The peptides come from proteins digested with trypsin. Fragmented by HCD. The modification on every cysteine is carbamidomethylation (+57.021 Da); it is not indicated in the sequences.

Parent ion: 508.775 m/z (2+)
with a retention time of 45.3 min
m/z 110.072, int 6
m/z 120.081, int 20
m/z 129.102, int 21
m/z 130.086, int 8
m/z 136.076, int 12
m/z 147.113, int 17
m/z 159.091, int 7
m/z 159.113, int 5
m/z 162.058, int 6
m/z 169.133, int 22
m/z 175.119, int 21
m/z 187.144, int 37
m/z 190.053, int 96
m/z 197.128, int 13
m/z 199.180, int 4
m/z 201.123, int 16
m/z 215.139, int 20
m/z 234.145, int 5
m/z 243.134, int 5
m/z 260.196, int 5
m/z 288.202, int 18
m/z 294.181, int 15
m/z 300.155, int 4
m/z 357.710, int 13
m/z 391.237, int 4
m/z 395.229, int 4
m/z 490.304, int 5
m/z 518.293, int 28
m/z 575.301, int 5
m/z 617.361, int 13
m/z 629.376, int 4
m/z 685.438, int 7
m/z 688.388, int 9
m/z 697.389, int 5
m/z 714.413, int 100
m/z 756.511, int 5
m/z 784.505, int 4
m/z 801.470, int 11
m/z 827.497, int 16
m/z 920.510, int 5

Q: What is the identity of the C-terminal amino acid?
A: Arginine (R).

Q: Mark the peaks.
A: 175.119 (y1 +R), 288.202 (y2 +L), 518.293 (y4 +TE), 617.361 (y5 +V), 714.413 (y6 +P), 357.710 (y6++), 827.497 (y7 +I), 190.053 (b1 +[Acetyl]-M[Oxidation]), 697.389 (y6-NH3), 162.058 (a1), 169.133 (internal-PV-CO), 197.128 (internal-PV), 201.123 (internal-VT), 215.139 (internal-EL-CO), 243.134 (internal-EL)

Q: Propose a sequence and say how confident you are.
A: [Acetyl]-M[Oxidation]IPVTELR [0.99]

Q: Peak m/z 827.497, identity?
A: The identity of the m/z 827.497 peak is y7: the last 7 residues (IPVTELR), charge 1+.